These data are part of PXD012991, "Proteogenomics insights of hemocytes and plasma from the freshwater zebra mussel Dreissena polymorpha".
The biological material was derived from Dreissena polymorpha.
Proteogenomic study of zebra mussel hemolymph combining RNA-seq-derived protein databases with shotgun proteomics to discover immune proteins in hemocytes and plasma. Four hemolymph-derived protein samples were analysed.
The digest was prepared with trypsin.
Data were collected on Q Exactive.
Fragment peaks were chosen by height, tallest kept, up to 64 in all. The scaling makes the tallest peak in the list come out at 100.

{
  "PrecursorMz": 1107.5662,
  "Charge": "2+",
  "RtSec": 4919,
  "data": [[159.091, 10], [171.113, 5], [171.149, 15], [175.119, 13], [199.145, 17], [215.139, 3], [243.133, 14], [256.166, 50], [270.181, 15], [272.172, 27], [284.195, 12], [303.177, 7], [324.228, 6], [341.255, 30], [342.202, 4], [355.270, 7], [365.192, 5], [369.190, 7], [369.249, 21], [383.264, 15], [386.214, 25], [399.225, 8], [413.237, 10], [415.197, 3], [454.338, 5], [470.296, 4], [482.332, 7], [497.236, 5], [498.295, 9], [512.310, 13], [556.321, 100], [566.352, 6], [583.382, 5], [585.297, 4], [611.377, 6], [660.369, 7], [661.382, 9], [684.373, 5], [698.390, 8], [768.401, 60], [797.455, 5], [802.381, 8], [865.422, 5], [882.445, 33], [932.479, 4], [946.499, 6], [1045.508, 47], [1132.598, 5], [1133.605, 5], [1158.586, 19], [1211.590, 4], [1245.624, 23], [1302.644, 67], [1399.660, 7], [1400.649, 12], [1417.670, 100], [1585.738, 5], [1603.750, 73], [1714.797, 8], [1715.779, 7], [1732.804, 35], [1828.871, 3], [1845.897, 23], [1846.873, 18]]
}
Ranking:
1. VVGILEWN[Deamidated]GSIYNPDGINPR, 0.99
Formula: C100H152N26O31 | Calculated monoisotopic mass: 2213.1117 Da | Error: +2.8 ppm | Share of listed intensity explained: 84% | Bond coverage: 16 of 19 | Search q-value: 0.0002 | Protein match: glutamate dehydrogenase [NAD(P)(+)] (DPMN_024306, A0A9D4LPJ0) | Precursor neutral mass: 2213.118 Da | Residues the ladder does not order: P14-D15, G16-I17
Peaks accounted for: y5+ = 556.321; y13+ = 1417.670; y14+ = 1603.750; y12+ = 1302.644; y7+ = 768.401; b3+ = 256.166; y9+ = 1045.508; y15+ = 1732.804; y8+ = 882.445; a4+ = 341.255; y2+ = 272.172; y3+ = 386.214; y11+ = 1245.624; b4+ = 369.249; y10+ = 1158.586; b2+ = 199.145; int(VGIL) = 383.264; a2+ = 171.149; int(VGI) = 270.181; int(LE) = 243.133; y1+ = 175.119; int(GIL) = 284.195; y13-NH3+ = 1400.649; imm. W = 159.091; int(GILE) = 413.237; y14++ = 802.381; y15-H2O+ = 1714.797; y13-H2O+ = 1399.660; y15-NH3+ = 1715.779; y3-NH3+ = 369.190; b5+ = 482.332; b6+ = 611.377; a5+ = 454.338; int(GI) = 171.113; b7+ = 797.455; a6+ = 583.382; y14-H2O+ = 1585.738; int(PDGIN) = 497.236; y8-NH3+ = 865.422; int(LE-CO) = 215.139